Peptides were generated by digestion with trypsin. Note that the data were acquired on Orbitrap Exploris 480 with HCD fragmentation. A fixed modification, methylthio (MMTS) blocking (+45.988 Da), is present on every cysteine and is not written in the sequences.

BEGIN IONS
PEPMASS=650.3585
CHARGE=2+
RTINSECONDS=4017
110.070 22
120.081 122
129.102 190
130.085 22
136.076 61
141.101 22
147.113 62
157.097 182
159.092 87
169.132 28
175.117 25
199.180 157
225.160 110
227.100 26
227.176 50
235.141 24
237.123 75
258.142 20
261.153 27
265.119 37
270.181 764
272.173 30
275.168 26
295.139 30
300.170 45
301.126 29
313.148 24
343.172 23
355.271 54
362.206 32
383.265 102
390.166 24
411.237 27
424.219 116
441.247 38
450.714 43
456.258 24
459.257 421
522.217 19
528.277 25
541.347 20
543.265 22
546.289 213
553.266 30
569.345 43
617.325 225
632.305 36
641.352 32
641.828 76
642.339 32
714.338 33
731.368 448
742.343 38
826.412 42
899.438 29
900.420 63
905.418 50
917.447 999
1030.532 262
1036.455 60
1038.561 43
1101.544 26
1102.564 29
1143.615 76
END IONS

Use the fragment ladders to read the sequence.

The precursor appears at m/z 650.3585 with charge 2+; its neutral mass is 1298.702 Da.

Stepping through the y ions from the C-terminus, beginning from water plus a proton (19.018):
y1 147.113: +128.095 = K
y2 275.168: +128.055 = Q
y3 362.206: +87.038 = S
y4 459.257: +97.051 = P
y5 546.289: +87.032 = S
y6 617.325: +71.036 = A
y7 731.368: +114.043 = N
y8 917.447: +186.079 = W
y9 1030.532: +113.085 = L/I
y10 1143.615: +113.083 = L/I
From: last y ion; to: whole peptide (MH+); difference: 156.09 = a mass that would fit R, or G + V

Reading the b ions from the N-terminus, with a proton (1.007) as the start:
b ion 157.097: +156.090 = a mass that would fit R, or G + V
b ion 270.181: +113.084 = L/I
b ion 383.265: +113.084 = L/I
b ion 569.345: +186.080 = W

That gives [gap 156.090]LLWNASPSQK; these steps do not settle the rest. Any L could be I.

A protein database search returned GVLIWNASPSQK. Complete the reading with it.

GV weighs 156.090, for the gap of 156.090.
Calculated mass 1298.698 Da; observed 1298.702 Da.

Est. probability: 99%
Matched peaks: y8 (917.447); b3 (270.181); y7 (731.368); y4 (459.257); y9 (1030.532); y6 (617.325); y5 (546.289); a2 (129.102); b2 (157.097); internal-LI-28 (199.180); b4 (383.265); immonium W (159.092); y10 (1143.615); y8-17 (900.420); y1 (147.113); a4 (355.271); internal-LI (227.176); internal-IW (300.170); b5 (569.345); y8-17^2 (450.714); y4-18 (441.247); y7-17 (714.338); precursor-18^2 (641.352); y3 (362.206); internal-PSQ-18 (295.139); internal-IW-28 (272.173); y8-18 (899.438); y2 (275.168); y5-18 (528.277); internal-PSQ (313.148); y1-17 (130.085); y2-17 (258.142); a5 (541.347)